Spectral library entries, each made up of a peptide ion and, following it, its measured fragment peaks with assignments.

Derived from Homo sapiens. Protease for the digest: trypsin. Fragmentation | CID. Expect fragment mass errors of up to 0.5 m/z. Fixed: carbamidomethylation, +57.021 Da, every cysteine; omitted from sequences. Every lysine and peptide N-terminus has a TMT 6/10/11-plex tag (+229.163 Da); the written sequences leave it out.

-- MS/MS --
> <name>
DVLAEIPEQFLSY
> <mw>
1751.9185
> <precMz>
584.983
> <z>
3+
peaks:
(182.1, 16) y1
(269.1, 37) y2
(270.1, 5)
(314.7, 5) b4 2+
(355.2, 4)
(376.2, 11)
(379.3, 15) b5 2+
(433.4, 18)
(435.9, 71) b6 2+
(442.4, 20)
(471.2, 5)
(489.5, 8)
(499.3, 4)
(524.6, 13)
(557.2, 11) b3
(563.4, 5)
(569.1, 4)
(573.1, 10)
(575.7, 6)
(576.3, 8)
(615.2, 19)
(616.2, 8)
(628.3, 9) b4
(684.2, 7)
(686.5, 94) b10 2+
(702.3, 22)
(703.4, 7)
(742.4, 10)
(743.1, 86) b11 2+
(757.4, 78) b5
(758.4, 18) b5 isotope
(777.4, 14) b12-H2O 2+
(786.6, 100) b12 2+
(787.7, 5)
(865.3, 9) y7-H2O
(866.4, 5) y7-H2O isotope
(870.4, 60) b6
(871.6, 16) b6 isotope
(883.3, 79) y7
(884.5, 28)
How sure: high